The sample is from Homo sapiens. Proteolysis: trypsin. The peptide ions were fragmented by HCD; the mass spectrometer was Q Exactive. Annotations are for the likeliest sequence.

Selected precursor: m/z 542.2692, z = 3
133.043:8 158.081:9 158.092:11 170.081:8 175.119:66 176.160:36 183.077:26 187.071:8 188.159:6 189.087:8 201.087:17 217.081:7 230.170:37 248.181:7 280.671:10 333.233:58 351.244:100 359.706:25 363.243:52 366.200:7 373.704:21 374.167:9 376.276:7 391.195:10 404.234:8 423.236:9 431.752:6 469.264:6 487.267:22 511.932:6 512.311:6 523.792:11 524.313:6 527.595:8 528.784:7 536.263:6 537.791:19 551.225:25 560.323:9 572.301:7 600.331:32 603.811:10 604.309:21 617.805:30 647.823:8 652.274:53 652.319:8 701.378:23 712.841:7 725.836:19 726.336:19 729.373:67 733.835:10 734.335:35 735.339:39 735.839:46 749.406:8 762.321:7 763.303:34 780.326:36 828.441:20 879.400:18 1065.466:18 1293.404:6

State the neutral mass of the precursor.
1623.786 Da [(m/z − 1.00728) × 3].

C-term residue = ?
R, arginine.

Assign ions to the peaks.
175.119 y1, 391.195 y3, 551.225 y4, 652.274 y5, 780.326 y6, 879.400 y7, 1065.466 y9, 404.234 b2, 280.671 b3^2, 373.704 b5^2, 423.236 b6^2, 487.267 b7^2, 537.791 b8^2, 617.805 b9^2, 725.836 b11^2, 158.092 y1-NH3, 374.167 y3-NH3, 762.321 y6-H2O, 763.303 y6-NH3, 600.331 b4-NH3, 729.373 b5-NH3, 828.441 b6-NH3, 528.784 b8-H2O^2, 652.319 b10-H2O^2, 536.263 precursor-H2O^3, 187.071 int(GE), 189.087 int(SE-CO), 217.081 int(SE), 133.043 Imm-C(cam), 230.170 intact tag, 726.336 b11^2+i

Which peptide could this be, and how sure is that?
[TMT6plex]-SSRGEVQTC[Carbamidomethyl]SER - 0.99

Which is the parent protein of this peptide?
V-type immunoglobulin domain-containing suppressor of T-cell activation (VSIR, Q9H7M9), residues 75 to 86.